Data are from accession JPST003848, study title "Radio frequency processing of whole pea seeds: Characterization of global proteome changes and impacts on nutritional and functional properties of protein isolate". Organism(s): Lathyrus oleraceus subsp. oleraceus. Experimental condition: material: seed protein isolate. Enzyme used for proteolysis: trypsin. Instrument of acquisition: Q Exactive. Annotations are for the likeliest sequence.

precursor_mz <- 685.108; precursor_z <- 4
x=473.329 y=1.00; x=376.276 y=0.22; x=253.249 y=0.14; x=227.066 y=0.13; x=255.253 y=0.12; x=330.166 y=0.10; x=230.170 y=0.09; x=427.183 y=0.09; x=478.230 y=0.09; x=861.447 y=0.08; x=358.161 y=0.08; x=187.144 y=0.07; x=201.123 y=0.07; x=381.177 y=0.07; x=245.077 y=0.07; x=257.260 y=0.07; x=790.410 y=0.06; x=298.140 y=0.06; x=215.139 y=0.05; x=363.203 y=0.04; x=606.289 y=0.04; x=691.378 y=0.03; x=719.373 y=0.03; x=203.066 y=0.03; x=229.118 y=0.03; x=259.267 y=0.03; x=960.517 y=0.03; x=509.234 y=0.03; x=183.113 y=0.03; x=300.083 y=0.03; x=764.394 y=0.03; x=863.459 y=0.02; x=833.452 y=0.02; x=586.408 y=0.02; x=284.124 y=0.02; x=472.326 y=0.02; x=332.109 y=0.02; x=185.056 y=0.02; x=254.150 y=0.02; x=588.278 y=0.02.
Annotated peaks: y1 +K[TMT6plex] = 376.276; y2 +P = 473.329; y3 +I = 586.408; b2 +[Acetyl]-SD = 245.077; b3 +L = 358.161; b2-H2O = 227.066; b4-H2O = 427.183; a3 = 330.166; LS-H2O internal = 183.113; DS-H2O internal = 185.056; TL-CO internal = 187.144; LS internal = 201.123; DS internal = 203.066; TL internal = 215.139; DL internal = 229.118; PAD internal = 284.124; SDE internal = 332.109; PPPA internal = 363.203; PPAD internal = 381.177; PPPAD internal = 478.230; PPADQ internal = 509.234; PPPADQ internal = 606.289; tag ion = 230.170
Suggested sequence: [Acetyl]-SDLSSPPPADQLAAVTLDSDEIPK[TMT6plex]
How sure: 60%